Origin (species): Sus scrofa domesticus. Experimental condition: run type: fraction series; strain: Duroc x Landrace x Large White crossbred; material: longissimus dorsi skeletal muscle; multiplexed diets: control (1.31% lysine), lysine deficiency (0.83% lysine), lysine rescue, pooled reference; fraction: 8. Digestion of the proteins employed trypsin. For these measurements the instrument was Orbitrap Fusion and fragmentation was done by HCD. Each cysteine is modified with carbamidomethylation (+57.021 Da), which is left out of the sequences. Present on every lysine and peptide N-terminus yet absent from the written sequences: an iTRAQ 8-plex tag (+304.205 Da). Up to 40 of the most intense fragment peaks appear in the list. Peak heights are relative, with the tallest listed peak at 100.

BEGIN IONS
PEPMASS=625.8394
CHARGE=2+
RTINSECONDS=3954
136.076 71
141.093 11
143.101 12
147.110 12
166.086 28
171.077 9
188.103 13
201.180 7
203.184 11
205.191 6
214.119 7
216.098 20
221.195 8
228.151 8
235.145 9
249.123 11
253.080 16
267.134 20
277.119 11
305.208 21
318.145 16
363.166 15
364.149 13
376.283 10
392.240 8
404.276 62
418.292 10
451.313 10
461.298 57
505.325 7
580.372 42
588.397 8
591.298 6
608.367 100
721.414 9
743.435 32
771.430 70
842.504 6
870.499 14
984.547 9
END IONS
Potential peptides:
  VGFYVNTF, probability 0.99
Modifications: only the fixed ones | Elemental formula: C54[13C]7H87N12[15N]O15 | Calculated monoisotopic mass: 1249.6650 Da | Precursor mass error: -0.6 ppm | Explained intensity: 74% | Cleavages seen: 7 of 7 | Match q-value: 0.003 | Precursor neutral mass: 1249.664 Da
Peak identities:
mz,ion
166.086,y1
267.134,y2
404.276,b1
461.298,b2
608.367,b3
771.430,b4
870.499,b5
984.547,b6
249.123,y2-H2O
363.166,y3-H2O
364.149,y3-NH3
376.283,a1
580.372,a3
743.435,a4
842.504,a5
188.103,NT-CO internal
214.119,VN internal
216.098,NT internal
136.076,Imm-Y